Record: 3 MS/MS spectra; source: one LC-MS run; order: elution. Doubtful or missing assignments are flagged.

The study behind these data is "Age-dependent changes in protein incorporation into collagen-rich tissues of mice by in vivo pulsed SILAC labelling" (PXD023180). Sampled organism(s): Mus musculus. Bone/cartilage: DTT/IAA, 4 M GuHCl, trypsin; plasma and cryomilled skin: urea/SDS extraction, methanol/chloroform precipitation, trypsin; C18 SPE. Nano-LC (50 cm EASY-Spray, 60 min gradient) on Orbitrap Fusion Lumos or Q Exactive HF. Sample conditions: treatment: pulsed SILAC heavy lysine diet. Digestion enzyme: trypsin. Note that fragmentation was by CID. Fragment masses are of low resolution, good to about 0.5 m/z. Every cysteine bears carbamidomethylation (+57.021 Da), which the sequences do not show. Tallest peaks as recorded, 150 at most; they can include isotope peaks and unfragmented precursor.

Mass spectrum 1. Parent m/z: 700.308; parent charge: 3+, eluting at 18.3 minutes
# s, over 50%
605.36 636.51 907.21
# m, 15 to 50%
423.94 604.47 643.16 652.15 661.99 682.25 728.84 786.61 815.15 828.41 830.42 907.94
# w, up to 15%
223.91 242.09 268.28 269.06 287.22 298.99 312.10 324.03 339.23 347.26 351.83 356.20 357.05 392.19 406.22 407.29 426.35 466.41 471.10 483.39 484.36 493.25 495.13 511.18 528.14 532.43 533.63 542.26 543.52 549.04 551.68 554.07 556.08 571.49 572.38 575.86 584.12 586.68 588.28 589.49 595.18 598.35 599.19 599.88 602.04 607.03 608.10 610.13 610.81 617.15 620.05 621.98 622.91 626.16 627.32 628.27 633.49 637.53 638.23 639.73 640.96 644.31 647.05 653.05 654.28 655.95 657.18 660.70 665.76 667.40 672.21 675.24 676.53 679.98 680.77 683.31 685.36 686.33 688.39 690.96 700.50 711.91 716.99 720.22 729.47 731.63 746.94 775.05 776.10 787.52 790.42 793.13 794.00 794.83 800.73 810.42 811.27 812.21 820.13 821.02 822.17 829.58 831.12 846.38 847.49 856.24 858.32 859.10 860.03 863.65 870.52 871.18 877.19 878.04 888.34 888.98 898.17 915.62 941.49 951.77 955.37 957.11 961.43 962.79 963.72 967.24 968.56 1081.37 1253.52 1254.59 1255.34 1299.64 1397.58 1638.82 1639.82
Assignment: DGNPGSDGQPGRDGSP[Oxidation]GGKGDR
Posterior probability: 0.70
Alternative assignments: anything else (0.30)
Observed mass: 2097.902 Da
Peak assignments: b3 (287.22) | y3 (347.26) | y7++ (351.83) | y9++ (423.94) | b6 (528.14) | y5 (532.43) | y6-NH3 (572.38) | y19+++ (605.36) | b7-NH3 (626.16) | b13++ or y13-H2O++ (627.32) | y13++ (636.51) | b7 (643.16) | b7 13C (644.31) | y21+++ (661.99) | b8-H2O (682.25) | b8-H2O 13C (683.31) | y15++ (728.84) | y16++ (786.61) | b9 or y9-H2O (828.41) | y9 (846.38) | y9 13C (847.49) | y19-H2O++ (898.17) | y19++ (907.21) | y10 (961.43) | b21++ (962.79) | b13 (1253.52) | b13 13C (1254.59) | b15 (1397.58)

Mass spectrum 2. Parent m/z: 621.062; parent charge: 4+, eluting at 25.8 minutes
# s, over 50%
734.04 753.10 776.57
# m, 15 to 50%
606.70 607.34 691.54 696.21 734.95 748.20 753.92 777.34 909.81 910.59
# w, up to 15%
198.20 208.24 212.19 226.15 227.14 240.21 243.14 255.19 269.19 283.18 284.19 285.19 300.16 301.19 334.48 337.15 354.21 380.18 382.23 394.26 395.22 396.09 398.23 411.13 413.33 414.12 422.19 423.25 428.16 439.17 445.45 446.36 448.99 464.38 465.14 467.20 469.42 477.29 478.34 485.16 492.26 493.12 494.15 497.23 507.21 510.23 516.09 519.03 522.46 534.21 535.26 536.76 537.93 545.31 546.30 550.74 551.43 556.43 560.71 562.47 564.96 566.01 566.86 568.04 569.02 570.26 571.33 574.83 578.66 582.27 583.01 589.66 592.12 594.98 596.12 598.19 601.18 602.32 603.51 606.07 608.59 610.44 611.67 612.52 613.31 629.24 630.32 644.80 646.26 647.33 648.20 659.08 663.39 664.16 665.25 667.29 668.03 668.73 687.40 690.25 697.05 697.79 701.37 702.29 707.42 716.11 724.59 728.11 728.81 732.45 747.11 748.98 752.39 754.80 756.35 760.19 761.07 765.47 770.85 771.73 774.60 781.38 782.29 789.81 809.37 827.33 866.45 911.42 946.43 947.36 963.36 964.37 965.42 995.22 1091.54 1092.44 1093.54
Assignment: GPAGPNGIP[Oxidation]GEKGPP[Oxidation]GERGGP[Oxidation]GPAGPR
Posterior probability: 0.50
Alternative assignments: GPAGPNGIP[Oxidation]GEKGP[Oxidation]PGERGGP[Oxidation]GPAGPR (0.10); GPAGPNGIP[Oxidation]GEKGP[Oxidation]P[Oxidation]GERGGPGPAGPR (0.10); anything else (0.30)
The doubt is over which residue is modified.
Observed mass: 2480.219 Da
Peak assignments (top candidate): b3 (226.15) | b4 (283.18) | y16+++ (507.21) | y19+++ (606.70) | b8-H2O (646.26) | b8-NH3 (647.33) | b8-NH3 13C (648.20) | y21+++ (663.39) | b8 (664.16) | b8 13C (665.25) | y7 or y14++ (667.29) | y15++ (696.21) | y23+++ (734.04) | y24+++ (753.10) | y16++ or b9-NH3 (760.19) | y25+++ (776.57) | y9 (781.38) | y19++ (909.81) | b11 (963.36) | b12 (1091.54)

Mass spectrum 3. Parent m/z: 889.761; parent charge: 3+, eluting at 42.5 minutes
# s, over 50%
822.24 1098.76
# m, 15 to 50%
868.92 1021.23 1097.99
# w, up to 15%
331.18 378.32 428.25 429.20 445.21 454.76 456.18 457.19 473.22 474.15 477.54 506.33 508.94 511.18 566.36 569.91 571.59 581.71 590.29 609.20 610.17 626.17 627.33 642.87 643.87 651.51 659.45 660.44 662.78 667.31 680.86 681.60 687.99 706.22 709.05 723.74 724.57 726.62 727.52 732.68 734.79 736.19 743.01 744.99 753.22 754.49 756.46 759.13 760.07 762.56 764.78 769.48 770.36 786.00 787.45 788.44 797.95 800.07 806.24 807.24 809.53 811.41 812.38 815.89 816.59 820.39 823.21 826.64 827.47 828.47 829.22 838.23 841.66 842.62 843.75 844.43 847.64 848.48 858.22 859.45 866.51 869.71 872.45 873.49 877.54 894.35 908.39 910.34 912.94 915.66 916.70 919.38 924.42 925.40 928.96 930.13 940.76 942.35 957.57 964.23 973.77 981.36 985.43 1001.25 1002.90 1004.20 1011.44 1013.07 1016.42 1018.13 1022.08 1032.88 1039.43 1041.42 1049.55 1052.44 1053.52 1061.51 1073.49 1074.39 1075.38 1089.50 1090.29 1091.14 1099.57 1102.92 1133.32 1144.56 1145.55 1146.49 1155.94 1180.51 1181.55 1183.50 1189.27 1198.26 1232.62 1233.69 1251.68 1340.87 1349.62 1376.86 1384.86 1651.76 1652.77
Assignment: GFPGNPGPP[Oxidation]GSP[Oxidation]GAAGHQGAIGSP[Oxidation]GPAGPR
Posterior probability: 0.60
Alternative assignments: GFPGNPGPP[Oxidation]GSP[Oxidation]GAAGHQGAIGSPGP[Oxidation]AGPR (0.05); GFPGNPGPP[Oxidation]GSP[Oxidation]GAAGHQGAIGSPGPAGP[Oxidation]R (0.05); anything else (0.30)
The doubt is over which residue is modified.
Observed mass: 2666.261 Da
Peak assignments (top candidate): b5-NH3 (456.18) | b5-NH3 13C (457.19) | b5 (473.22) | b5 13C (474.15) | b7 (627.33) | y7 (667.31) | y15++ (687.99) | y25+++ (732.68) | y8 (754.49) | y18++ (787.45) | y9 (811.41) | y9 13C (812.38) | b20++ (872.45) | y10 (924.42) | y10 13C (925.40) | b21++ (928.96) | b22++ (957.57) | y23++ (1021.23) | y24++ (1049.55) | y25-NH3++ or y25-H2O++ (1089.50) | y25++ (1097.99)